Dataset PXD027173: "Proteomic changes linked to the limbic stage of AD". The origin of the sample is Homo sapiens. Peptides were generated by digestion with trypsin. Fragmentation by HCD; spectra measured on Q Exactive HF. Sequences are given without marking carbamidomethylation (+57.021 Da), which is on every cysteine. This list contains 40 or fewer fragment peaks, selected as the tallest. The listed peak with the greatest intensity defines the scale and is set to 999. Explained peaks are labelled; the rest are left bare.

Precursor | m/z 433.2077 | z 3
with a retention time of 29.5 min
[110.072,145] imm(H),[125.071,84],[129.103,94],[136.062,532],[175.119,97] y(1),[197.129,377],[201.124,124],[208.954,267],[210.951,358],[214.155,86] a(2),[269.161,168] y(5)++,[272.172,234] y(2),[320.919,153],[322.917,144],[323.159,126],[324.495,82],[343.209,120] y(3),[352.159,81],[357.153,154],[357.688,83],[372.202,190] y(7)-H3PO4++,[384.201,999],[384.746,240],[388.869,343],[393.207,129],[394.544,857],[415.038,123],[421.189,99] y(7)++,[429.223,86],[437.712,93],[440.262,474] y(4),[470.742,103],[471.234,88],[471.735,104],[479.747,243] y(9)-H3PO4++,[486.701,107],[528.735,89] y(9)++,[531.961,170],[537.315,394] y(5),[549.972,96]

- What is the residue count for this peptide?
  Residue count: 11.

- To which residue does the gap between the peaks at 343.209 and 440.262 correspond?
  The observed gap, 97.053, agrees with the residue mass of proline (P), 97.053.

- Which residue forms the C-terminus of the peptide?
  R = arginine.

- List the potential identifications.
  QLTNHS[Phospho]PPAPR (near certain, 99%)

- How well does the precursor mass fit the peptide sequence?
  The computed m/z is 433.2065; the error is therefore +2.8 ppm.